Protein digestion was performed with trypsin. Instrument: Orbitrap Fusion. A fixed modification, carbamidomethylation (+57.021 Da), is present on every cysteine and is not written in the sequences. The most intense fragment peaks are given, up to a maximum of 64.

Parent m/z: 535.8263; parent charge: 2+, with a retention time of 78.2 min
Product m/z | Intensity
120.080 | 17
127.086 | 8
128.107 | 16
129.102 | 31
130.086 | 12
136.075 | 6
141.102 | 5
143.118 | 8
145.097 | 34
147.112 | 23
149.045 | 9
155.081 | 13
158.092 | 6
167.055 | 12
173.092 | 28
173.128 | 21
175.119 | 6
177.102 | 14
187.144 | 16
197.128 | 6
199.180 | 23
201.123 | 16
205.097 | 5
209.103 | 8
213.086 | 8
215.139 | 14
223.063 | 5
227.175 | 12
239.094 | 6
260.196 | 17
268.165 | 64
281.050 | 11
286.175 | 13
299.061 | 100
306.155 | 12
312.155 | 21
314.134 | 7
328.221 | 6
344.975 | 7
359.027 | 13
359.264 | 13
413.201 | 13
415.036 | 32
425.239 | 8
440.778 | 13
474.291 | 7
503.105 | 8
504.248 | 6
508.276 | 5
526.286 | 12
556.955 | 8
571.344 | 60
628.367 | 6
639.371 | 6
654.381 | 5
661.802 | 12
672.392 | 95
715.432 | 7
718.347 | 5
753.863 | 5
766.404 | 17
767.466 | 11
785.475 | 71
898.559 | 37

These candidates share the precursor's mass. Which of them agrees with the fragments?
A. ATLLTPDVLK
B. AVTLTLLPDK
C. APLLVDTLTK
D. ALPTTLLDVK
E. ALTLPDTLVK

A. Count of matched b and y ions: 10 for A, 1 for B, 1 for C, 2 for D and 5 for E.

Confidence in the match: high
Annotation: y(1)-H2O at 129.102; y(1)-NH3 at 130.086; a(2) at 145.097; y(1) at 147.112; b(2)-H2O at 155.081; b(2) at 173.092; int TL-CO at 187.144; int TL-H2O at 197.128; int LL-CO at 199.180; int PD at 213.086; int TL at 215.139; int LL at 227.175; y(2) at 260.196; b(3)-H2O at 268.165; b(3) at 286.175; int PDV at 312.155; int TPD at 314.134; int TLL at 328.221; y(3) at 359.264; int TPDV at 413.201; int PDVL at 425.239; y(8)-H2O++ at 440.778; y(4) at 474.291; y(5) at 571.344; y(6)-H2O at 654.381; y(6) at 672.392; y(7)-H2O at 767.466; y(7) at 785.475; y(8) at 898.559